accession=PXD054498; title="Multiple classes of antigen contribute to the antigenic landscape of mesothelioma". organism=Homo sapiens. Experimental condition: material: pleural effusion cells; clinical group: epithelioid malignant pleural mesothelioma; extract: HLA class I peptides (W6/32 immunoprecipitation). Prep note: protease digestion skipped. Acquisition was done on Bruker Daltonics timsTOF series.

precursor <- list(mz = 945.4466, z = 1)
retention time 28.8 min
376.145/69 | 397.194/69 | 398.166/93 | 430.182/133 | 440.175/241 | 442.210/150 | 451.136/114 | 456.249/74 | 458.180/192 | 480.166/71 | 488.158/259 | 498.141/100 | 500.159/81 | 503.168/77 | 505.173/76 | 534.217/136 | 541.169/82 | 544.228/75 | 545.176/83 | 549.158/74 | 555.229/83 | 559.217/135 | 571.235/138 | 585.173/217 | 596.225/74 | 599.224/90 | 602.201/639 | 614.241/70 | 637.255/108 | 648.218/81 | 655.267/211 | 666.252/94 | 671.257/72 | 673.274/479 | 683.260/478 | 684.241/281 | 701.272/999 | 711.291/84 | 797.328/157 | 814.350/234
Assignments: {"701.27": "b7", "602.20": "b6", "673.27": "a7", "683.26": "b7-H2O", "684.24": "b7-NH3", "488.16": "b4", "814.35": "b8", "585.17": "b6-NH3", "797.33": "b8-NH3", "545.18": "b5"}
Leading candidate: NEEDGGVIL (very strong, 99%)
Modified residues: none | Monoisotopic mass: 944.4451 Da | Precursor mass error: -6.1 ppm | Bond coverage: 5 of 8 | Source protein: Carotenoid-cleaving dioxygenase, mitochondrial (BCO2, Q9BYV7) | Taxon: Homo sapiens | Observed mass: 944.439 Da